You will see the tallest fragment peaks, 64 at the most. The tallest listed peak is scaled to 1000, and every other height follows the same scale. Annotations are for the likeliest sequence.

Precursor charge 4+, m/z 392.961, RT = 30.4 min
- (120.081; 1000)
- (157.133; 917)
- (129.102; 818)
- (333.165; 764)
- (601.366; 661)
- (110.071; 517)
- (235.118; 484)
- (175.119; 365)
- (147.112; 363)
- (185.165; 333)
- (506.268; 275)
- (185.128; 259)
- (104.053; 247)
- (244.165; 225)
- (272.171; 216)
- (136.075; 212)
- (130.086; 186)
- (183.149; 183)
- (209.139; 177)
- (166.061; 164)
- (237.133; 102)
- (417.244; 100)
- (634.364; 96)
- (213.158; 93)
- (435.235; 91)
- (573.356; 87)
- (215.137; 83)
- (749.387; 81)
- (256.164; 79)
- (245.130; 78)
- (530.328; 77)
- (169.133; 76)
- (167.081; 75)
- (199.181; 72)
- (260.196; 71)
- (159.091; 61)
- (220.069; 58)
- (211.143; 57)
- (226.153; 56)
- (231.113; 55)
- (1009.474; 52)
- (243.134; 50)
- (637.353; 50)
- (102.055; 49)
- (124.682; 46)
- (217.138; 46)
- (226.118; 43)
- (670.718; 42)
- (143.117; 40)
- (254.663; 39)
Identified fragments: 175.119: y1 +R, 272.171: y2 +P, 435.235: y3 +Y, 506.268: y4 +A, 634.364: y5 +K, 749.387: y6 +D, 1009.474: y8 +EM, 211.143: b2 +IP, 183.149: a2, 102.055: imm(E), 104.053: imm(M), 110.071: imm(H), 136.075: imm(Y)
Leading candidate: IPHVLEMDKAYPR, probability 0.99
Calculated mass: 1567.8181 Da
Source protein: Signal recognition particle 19 kDa protein (PCOR1329_LOCUS49467, A0ABN9UL05)
Residues: 87-99
Measured neutral mass: 1567.815 Da
Residues whose order the peaks leave open: I1-P2, H3-L5, E6-M7

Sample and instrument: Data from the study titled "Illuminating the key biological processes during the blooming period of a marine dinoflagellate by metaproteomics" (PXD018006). Biological source: Prorocentrum donghaiense. The protease used was trypsin. The spectra come from Q Exactive HF, and fragmentation was by HCD.